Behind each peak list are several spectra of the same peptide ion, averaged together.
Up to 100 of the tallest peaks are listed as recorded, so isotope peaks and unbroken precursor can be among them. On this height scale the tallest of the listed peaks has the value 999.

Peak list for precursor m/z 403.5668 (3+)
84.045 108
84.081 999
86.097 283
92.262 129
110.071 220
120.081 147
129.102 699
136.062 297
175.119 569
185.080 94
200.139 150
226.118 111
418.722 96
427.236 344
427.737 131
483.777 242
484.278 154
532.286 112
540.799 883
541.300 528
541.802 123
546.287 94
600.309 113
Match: KNLPRPNVDR, almost certain
Calculated mass: 1207.6786 Da | Matched intensity: 71% | Bonds covered: 5 of 9 | Protein match: Ribosomal RNA large subunit methyltransferase K/L (rlmL, P75864) | Protein positions: 123-132 | Taxon: Escherichia coli | Order not shown by the fragments: P4-R5, P6-D9
Assignments: imm(K-17) at 84.081, imm(L/I) at 86.097, y1 at 175.119, b2-17 at 226.118, y7-17(2+) at 418.722, y7(2+) at 427.236, y7(2+) M+1 at 427.737, y8(2+) at 483.777, y8(2+) M+1 at 484.278, y9-17(2+) at 532.286, y9(2+) at 540.799, y9(2+) M+1 at 541.300, y9(2+) M+2 at 541.802, y5 at 600.309

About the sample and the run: Taxon: Escherichia coli. How were the ions fragmented? By HCD.